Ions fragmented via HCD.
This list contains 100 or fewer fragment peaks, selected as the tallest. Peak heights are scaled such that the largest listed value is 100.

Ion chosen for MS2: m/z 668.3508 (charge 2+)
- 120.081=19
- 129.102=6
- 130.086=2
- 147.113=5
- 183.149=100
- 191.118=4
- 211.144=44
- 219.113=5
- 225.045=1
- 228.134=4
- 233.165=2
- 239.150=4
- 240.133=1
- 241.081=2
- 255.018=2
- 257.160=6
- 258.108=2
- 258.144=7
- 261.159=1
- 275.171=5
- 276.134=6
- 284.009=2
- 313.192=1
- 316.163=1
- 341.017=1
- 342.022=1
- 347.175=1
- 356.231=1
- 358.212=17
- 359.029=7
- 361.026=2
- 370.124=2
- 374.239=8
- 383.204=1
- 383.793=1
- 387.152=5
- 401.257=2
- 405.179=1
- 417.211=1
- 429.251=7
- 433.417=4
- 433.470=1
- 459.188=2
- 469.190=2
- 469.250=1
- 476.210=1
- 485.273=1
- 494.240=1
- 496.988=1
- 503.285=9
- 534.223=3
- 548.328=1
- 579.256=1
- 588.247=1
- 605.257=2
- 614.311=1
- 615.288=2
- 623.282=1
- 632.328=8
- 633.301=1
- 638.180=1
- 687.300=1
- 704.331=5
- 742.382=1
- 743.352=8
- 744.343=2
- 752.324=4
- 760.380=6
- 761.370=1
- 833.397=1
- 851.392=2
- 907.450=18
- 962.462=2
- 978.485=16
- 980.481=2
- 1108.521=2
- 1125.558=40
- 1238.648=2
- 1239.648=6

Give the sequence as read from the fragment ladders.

Taking the precursor at m/z 668.3508 with its charge of 2+, we get a neutral mass of 1334.687 Da.

y series | from C-terminus | start H2O + H+ (19.018):
y1 147.113: +128.095 = K
y2 275.171: +128.058 = Q
y3 374.239: +99.068 = V
y4 503.285: +129.046 = E
y5 632.328: +129.043 = E
y6 760.380: +128.052 = Q
y7 907.450: +147.070 = F
y8 978.485: +71.035 = A
y9 1125.558: +147.073 = F
y10 1238.648: +113.090 = L/I
Last y ion to MH+: 97.05 = P

b ions: N-terminus first, starting mass one proton (1.007):
b2 211.144: +210.137 = a mass that would fit L/I + P
b3 358.212: +147.068 = F
b4 429.251: +71.039 = A
b(n) 962.462: +533.211 = an unread stretch
Gap from the last b ion to MH+ - H2O: 355.22 = an unread stretch

With a calculated mass of 1334.687 Da, PIFAFQEEVQK is the matched peptide. These steps cannot tell L from I.

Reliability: 0.99
Ion assignments: {"y1": 147.11, "y2": 275.17, "y3": 374.24, "y4": 503.29, "y5": 632.33, "y6": 760.38, "y7": 907.45, "y8": 978.49, "y9": 1125.56, "y10": 1238.65, "b2": 211.14, "b3": 358.21, "b4": 429.25, "b8": 962.46, "y1-18": 129.10, "y1-17": 130.09, "y2-18": 257.16, "y2-17": 258.14, "y3-18": 356.23, "y4-18": 485.27, "y5-18": 614.31, "y5-17": 615.29, "y6-18": 742.38, "y6-17": 743.35, "y9-17": 1108.52, "a2": 183.15, "a4": 401.26, "FA-28 internal": 191.12, "FA internal": 219.11, "VQ internal": 228.13, "IF-28 internal": 233.17, "QE internal": 258.11, "IF internal": 261.16, "FQ internal": 276.13, "QEE internal": 387.15, "FQE internal": 405.18, "AFQE internal": 476.21, "FAFQ internal": 494.24, "FQEE internal": 534.22, "imm. F": 120.08}